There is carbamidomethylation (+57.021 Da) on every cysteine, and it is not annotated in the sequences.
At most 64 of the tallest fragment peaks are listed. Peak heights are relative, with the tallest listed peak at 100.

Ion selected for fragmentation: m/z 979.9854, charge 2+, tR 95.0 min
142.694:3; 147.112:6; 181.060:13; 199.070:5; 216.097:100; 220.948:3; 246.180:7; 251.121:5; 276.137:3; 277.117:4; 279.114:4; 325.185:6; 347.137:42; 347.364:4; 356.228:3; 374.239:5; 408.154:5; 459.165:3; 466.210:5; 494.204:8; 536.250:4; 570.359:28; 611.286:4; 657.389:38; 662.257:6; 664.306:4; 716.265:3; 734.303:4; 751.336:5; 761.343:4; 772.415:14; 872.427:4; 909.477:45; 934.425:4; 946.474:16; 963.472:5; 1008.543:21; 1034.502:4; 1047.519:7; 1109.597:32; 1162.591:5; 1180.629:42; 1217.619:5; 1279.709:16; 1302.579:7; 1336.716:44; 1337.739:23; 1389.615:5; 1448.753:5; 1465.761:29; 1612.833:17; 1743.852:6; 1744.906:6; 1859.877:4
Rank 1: SQMFEGVATVHDSPVQVK
ID confidence: confident, 99%
PTMs: none
Formula: C85H135N23O28S
Calculated monoisotopic mass: 1957.9568 Da
Backbone bonds with an ion: 15 of 17
Stretches of unproven order: S1-Q2, P14-V15
Labelled peaks: 147.11: y1 +K, 246.18: y2 +V, 374.24: y3 +Q, 570.36: y5 +PV, 657.39: y6 +S, 772.42: y7 +D, 909.48: y8 +H, 1008.54: y9 +V, 1109.60: y10 +T, 1180.63: y11 +A, 1279.71: y12 +V, 1336.72: y13 +G, 1465.76: y14 +E, 1612.83: y15 +F, 1743.85: y16 +M, 872.43: y16^2+, 216.10: b2 +SQ, 347.14: b3 +M, 494.20: b4 +F, 1302.58: b12, 1389.62: b13 +S, 356.23: y3-H2O, 199.07: b2-NH3, 662.26: b6-H2O, 466.21: a4, 251.12: int. MF-CO, 277.12: int. FE, 279.11: int. MF, 325.19: int. PVQ, 408.15: int. MFE

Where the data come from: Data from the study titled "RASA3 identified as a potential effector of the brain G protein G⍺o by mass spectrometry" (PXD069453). The biological source of the sample is Mus musculus. The study asks whether activated Gαo directly binds effector proteins in the brain. Gαo complexes were immunopurified from mouse brain lysates pretreated with GDP or GTPγS, with control IgG immunoprecipitations as negative controls, in triplicate, and analysed by LC-MS/MS to find proteins enriched with active Gαo. Sample details: material: whole brain lysate immunoprecipitate; treatment: anti-Gαo IP, GTPγS; dose: 100 µM nucleotide; extract: gel plug in-gel tryptic digest. Peptides were generated by digestion with trypsin. The measurements used Q Exactive Plus as the mass spectrometer and HCD for fragmentation.